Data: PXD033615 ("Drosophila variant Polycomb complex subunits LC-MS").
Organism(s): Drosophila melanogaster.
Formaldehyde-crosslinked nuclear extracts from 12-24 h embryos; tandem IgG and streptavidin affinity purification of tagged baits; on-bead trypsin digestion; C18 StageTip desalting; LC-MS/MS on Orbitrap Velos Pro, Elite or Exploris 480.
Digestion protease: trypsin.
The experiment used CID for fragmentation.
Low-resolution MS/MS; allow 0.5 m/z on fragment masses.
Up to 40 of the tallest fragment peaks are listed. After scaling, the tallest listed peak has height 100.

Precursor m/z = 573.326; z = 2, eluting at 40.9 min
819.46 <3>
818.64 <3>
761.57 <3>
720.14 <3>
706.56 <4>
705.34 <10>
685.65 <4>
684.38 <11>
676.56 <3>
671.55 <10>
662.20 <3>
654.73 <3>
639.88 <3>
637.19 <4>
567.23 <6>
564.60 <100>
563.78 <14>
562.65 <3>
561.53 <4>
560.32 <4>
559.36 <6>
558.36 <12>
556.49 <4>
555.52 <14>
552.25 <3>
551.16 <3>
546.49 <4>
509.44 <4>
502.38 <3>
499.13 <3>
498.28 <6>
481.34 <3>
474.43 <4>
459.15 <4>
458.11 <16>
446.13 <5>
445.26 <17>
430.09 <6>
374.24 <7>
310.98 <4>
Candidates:
#1 QQAFLIAAQR - 99%
Formula: C51H84N16O14 | Calculated monoisotopic mass: 1144.6353 Da | Intensity explained: 59% | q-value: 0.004 | Precursor neutral mass: 1144.637 Da | Stretches of unproven order: Q1-A3, A8-R10
Assigned peaks:
819.46 <3> ?
818.64 <3> y7
761.57 <3> ?
720.14 <3> ?
706.56 <4> ?
705.34 <10> ?
685.65 <4> ?
684.38 <11> b6-NH3
676.56 <3> ?
671.55 <10> y6
662.20 <3> ?
654.73 <3> ?
639.88 <3> ?
637.19 <4> ?
567.23 <6> ?
564.60 <100> p-H2O++
563.78 <14> ?
562.65 <3> ?
561.53 <4> ?
560.32 <4> ?
559.36 <6> y5 iso1
558.36 <12> y5
556.49 <4> ?
555.52 <14> ?
552.25 <3> ?
551.16 <3> ?
546.49 <4> ?
509.44 <4> ?
502.38 <3> ?
499.13 <3> ?
498.28 <6> ?
481.34 <3> ?
474.43 <4> ?
459.15 <4> b4-NH3 iso1
458.11 <16> b4-NH3
446.13 <5> y4 iso1
445.26 <17> y4
430.09 <6> ?
374.24 <7> y3
310.98 <4> ?